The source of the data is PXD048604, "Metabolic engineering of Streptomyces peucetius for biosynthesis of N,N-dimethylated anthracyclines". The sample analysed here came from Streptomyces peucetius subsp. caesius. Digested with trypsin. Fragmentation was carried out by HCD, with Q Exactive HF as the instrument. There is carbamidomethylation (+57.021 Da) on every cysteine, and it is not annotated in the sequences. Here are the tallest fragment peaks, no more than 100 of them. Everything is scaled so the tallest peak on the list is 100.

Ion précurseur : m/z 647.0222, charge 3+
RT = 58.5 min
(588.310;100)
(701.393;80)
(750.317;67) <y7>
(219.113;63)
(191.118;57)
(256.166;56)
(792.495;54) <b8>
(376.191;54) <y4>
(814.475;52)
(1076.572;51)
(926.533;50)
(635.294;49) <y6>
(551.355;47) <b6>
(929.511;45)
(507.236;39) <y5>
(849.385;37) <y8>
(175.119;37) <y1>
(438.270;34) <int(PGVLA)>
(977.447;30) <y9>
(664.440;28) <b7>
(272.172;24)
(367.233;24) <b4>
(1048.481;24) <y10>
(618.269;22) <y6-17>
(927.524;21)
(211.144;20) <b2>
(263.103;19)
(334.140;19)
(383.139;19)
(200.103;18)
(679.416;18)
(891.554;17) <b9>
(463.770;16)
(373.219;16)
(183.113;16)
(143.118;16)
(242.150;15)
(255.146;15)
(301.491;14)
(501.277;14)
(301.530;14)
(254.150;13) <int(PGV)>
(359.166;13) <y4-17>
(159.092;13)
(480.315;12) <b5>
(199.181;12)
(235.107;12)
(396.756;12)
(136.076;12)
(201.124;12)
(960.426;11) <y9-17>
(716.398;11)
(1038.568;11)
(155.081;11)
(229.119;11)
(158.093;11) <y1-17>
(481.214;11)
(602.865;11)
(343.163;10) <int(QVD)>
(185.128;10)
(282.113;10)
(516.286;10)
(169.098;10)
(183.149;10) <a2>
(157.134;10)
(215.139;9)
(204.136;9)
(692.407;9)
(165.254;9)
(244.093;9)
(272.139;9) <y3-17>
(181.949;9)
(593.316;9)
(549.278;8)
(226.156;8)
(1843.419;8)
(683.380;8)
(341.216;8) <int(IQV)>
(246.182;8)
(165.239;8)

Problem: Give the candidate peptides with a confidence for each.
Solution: LPGVLAIQVAQVDQMSGGR (very high)

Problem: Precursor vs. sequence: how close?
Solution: The expected m/z is 647.0192, making the error +4.7 ppm.

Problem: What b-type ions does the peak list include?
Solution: b2, b4, b5, b6, b7, b8 and b9.